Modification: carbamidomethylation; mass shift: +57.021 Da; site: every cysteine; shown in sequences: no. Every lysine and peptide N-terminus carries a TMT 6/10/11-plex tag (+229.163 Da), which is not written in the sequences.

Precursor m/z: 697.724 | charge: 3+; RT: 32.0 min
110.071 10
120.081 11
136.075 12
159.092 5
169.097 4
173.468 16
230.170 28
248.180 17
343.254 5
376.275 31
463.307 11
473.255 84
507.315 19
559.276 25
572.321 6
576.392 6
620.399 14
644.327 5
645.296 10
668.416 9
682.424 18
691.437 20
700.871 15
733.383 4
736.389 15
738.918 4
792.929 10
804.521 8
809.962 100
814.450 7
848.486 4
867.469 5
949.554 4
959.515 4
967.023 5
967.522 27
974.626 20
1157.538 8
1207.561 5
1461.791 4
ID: QDPFREDGLLALMK
Match probability: 0.99
Matched intensity: 69%; Protein's organism: Chaetomium thermophilum; Neutral mass: 2090.150 Da
Peak identities: [(120.081, "Imm-F"), (230.170, "whole tag"), (376.275, "y1"), (473.255, "b2"), (507.315, "y2"), (559.276, "b7^2"), (620.399, "y3"), (644.327, "b9^2"), (645.296, "int. PFRED"), (691.437, "y4"), (700.871, "b10^2"), (736.389, "b11^2"), (792.929, "b12^2"), (804.521, "y5"), (809.962, "y12^2"), (867.469, "y13^2"), (974.626, "y7"), (1157.538, "b8-17")]

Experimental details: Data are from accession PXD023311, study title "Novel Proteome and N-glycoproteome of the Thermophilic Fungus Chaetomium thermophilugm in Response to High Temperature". Sample species: Thermochaetoides thermophila. Sample conditions: strain: CGMCC 3.17990; material: mycelium; medium: CCM medium; time: 3 days growth; temperature: 30, 50 and 55 °C mixed in one TMT set; fraction: 8. Proteins were proteolysed with trypsin. Spectra were recorded on Q Exactive Plus using HCD fragmentation.